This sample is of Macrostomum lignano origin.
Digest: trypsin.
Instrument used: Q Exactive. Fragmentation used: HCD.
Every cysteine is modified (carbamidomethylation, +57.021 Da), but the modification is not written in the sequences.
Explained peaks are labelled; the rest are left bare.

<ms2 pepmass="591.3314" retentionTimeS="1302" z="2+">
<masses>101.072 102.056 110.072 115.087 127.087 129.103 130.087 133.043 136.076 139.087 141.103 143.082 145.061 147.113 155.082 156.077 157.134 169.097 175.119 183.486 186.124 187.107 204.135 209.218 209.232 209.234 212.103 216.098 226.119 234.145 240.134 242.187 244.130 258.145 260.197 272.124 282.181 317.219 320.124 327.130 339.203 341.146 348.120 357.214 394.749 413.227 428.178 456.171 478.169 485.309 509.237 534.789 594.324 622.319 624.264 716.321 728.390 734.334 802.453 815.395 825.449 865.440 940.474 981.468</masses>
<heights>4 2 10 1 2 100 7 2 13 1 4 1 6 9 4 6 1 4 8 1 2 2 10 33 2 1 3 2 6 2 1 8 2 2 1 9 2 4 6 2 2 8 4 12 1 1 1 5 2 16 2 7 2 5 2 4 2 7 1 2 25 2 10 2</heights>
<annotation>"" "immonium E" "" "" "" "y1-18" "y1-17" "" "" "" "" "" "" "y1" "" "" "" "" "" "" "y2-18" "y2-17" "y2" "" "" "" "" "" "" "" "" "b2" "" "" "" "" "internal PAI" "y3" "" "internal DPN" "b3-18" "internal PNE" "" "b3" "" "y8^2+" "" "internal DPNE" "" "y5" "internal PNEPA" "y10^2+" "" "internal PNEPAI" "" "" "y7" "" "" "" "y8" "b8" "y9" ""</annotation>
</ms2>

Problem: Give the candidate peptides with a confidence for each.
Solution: IKDPNEPAIGK
Confidence: 0.99